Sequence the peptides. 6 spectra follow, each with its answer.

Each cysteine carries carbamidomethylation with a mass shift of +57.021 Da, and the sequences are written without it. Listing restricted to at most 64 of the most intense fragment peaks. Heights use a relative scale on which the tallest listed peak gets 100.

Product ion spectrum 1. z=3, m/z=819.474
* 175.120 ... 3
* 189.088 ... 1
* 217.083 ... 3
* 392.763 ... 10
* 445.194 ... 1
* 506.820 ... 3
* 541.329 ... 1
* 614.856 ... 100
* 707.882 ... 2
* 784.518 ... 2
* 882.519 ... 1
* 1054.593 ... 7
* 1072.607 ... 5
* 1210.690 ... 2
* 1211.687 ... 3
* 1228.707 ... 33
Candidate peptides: {"(ac)-KTLTRIMVSRSEIDLLNIRR": "90%"}
Explained intensity: 97%
Cleavages seen: 5 of 19
Protein: Annexin A6 (ANXA6, P08133)
Identified fragments:
- b10^2+, 614.856
- b10, 1228.707
- y6^2+, 392.763
- b9-H2O, 1054.593
- b9, 1072.607
- y1, 175.120
- y8^2+, 506.820
- b10-NH3, 1211.687
- SE internal, 217.083
- y6, 784.518
- y7-NH3, 882.519
- y4-NH3, 541.329
- SEID internal, 445.194
- SE-CO internal, 189.088

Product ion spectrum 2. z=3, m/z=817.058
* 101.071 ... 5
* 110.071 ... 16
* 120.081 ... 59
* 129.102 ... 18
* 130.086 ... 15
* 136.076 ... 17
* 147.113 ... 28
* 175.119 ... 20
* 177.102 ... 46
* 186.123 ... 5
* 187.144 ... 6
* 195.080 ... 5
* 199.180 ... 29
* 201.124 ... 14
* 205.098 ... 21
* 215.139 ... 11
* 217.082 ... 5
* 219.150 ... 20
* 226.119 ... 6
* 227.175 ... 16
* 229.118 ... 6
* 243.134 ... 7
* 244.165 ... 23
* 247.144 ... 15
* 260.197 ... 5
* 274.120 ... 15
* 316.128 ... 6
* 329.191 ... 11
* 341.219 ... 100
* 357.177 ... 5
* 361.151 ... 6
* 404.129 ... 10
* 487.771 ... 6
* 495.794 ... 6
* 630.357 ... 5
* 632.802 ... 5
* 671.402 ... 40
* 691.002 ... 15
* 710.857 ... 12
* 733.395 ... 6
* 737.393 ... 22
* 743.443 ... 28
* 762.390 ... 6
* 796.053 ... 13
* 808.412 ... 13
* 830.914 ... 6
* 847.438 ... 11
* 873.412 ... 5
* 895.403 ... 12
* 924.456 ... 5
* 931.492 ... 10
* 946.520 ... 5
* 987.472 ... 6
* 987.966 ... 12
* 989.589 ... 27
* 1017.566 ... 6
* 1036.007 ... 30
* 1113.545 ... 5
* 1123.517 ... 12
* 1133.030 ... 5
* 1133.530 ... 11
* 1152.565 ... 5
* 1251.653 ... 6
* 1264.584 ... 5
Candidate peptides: {"GFSSPPQIKDEPEDDGYFVPPK": "90%"}
Explained intensity: 44%
Cleavages seen: 6 of 21
Protein: DNA topoisomerase 1 (TOP1, P11387)
Identified fragments:
- y3, 341.219
- immonium F, 120.081
- a2, 177.102
- y18^2+, 1036.007
- y1, 147.113
- y2, 244.165
- b2, 205.098
- y1-H2O, 129.102
- immonium Y, 136.076
- y1-NH3, 130.086
- b3-H2O, 274.120
- y17^2+ isotope, 987.966
- b4-H2O, 361.151
- y6-NH3, 733.395
- y17^2+, 987.472
- immonium Q, 101.071

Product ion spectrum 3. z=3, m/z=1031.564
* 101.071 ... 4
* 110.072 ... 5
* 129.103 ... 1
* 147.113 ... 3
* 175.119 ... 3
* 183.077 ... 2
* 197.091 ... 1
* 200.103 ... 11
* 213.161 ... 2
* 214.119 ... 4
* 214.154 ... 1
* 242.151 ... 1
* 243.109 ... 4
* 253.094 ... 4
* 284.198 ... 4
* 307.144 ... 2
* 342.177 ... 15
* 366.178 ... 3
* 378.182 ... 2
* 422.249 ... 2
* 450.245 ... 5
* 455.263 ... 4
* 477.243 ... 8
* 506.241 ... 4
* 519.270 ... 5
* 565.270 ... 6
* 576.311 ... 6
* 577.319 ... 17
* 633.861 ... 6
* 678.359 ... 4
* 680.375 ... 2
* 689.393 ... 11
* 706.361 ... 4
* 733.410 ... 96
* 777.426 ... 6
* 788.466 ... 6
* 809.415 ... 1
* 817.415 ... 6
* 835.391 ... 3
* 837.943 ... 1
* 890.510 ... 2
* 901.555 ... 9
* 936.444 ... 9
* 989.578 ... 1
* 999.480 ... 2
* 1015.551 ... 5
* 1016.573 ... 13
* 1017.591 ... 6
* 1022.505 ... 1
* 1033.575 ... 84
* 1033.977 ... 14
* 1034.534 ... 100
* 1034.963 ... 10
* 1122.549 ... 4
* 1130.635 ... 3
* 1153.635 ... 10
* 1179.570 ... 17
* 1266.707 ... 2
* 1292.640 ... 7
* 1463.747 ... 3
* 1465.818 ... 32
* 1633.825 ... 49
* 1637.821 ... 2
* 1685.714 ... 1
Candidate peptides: {"EPVEKALRDAKM(ox)DKAKIHDIVLVGGSTR": "90%"}
Explained intensity: 15%
Cleavages seen: 9 of 27
Protein: Heat shock 70 kDa protein 1-like (HSPA1L, P34931)
Identified fragments:
- y11^2+, 577.319
- y10, 1016.573
- y7, 689.393
- y11, 1153.635
- y9, 901.555
- y5, 477.243
- y8, 788.466
- y12^2+, 633.861
- y6, 576.311
- immonium H, 110.072
- y1, 175.119
- y12, 1266.707

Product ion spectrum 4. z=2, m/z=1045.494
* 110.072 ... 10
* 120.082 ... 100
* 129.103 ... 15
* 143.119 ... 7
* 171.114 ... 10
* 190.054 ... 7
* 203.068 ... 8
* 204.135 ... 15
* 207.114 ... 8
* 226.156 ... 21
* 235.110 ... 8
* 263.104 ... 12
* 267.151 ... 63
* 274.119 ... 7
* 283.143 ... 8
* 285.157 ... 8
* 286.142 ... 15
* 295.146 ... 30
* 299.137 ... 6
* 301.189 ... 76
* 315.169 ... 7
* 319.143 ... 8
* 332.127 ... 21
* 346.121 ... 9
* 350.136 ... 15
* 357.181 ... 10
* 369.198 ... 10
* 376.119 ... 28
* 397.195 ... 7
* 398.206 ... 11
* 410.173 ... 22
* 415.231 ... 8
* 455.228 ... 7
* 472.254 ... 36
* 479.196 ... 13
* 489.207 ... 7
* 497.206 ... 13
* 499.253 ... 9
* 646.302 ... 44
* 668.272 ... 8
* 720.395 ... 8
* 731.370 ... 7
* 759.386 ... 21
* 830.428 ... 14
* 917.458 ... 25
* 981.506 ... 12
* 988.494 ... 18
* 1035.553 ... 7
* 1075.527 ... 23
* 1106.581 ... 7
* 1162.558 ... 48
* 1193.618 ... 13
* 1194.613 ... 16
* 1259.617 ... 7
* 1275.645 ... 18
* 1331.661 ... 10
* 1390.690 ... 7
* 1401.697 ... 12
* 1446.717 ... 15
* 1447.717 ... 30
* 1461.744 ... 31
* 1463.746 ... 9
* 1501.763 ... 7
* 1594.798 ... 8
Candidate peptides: {"FFDSFGNLSSASAIMGN(deam)PKV": "99%"}
Explained intensity: 43%
Cleavages seen: 12 of 19
Identified fragments:
- immonium F, 120.082
- a2, 267.151
- y12, 1162.558
- y6, 646.302
- b2, 295.146
- y9, 917.458
- y11, 1075.527
- b3, 410.173
- y7, 759.386
- y10, 988.494
- y13, 1275.645
- y15, 1446.717
- y8, 830.428
- b4-H2O, 479.196
- b4, 497.206

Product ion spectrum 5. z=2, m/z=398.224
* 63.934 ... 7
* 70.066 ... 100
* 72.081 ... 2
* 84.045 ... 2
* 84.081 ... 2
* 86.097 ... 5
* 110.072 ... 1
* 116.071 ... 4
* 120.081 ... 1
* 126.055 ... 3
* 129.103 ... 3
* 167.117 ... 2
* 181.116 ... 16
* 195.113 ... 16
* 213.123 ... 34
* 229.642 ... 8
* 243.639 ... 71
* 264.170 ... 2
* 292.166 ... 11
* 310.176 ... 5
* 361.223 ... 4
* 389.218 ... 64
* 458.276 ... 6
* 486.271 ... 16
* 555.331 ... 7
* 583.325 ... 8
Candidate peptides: {"PPPPPPPP": "99%"}
Explained intensity: 70%
Cleavages seen: 6 of 7
Identified fragments:
- immonium P, 70.066
- b4, 389.218
- y2, 213.123
- b2, 195.113
- b5, 486.271
- b3, 292.166
- b6, 583.325
- a6, 555.331
- a5, 458.276
- y3, 310.176
- y1, 116.071
- a4, 361.223
- a3, 264.170
- a2, 167.117

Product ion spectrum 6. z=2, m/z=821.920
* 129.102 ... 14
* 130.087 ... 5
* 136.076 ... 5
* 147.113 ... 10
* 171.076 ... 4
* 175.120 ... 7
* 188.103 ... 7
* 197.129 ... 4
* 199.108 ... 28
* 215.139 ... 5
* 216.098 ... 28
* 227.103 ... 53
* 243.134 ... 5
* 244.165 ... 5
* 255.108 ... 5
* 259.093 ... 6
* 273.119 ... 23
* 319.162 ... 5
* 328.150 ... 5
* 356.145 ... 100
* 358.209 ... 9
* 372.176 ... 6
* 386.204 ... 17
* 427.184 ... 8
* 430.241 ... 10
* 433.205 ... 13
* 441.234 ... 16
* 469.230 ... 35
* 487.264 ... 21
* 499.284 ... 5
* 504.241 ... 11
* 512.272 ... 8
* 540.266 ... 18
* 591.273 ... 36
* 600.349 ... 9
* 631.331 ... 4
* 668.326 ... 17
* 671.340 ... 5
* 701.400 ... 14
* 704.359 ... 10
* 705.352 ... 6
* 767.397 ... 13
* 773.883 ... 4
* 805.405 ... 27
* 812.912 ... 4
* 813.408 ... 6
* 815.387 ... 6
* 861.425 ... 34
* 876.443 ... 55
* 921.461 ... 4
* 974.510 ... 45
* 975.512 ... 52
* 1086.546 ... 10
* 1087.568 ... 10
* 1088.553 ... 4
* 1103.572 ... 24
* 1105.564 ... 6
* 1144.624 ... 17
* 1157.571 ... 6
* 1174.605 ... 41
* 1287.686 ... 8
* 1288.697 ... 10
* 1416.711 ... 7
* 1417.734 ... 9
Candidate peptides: {"PEEIAQVATISANGDK": "99%"}
Explained intensity: 71%
Cleavages seen: 13 of 15
Protein: 60 kDa heat shock protein, mitochondrial (HSPD1, P10809)
Identified fragments:
- b3, 356.145
- y9, 876.443
- b2, 227.103
- y10, 975.512
- y12, 1174.605
- y6, 591.273
- b4, 469.230
- a2, 199.108
- y8, 805.405
- y11, 1103.572
- SAN internal, 273.119
- b5, 540.266
- ISAN internal, 386.204
- b6, 668.326
- a4, 441.234
- y1-H2O, 129.102
- y4, 433.205
- b7, 767.397
- y5, 504.241
- y7, 704.359
- y11-NH3, 1086.546
- y1, 147.113
- y13 isotope, 1288.697
- y13, 1287.686
- a5, 512.272
- y12-NH3, 1157.571
- precursor-NH3^2+, 813.408
- EE internal, 259.093
- EEI internal, 372.176
- y3, 319.162
- EI internal, 243.134
- a3, 328.150
- TI internal, 215.139
- SAN-H2O internal, 255.108
- y1-NH3, 130.087
- precursor-H2O^2+, 812.912
- b9-H2O, 921.461
- TI-H2O internal, 197.129

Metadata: Organism of origin: Homo sapiens. Fragmented by HCD.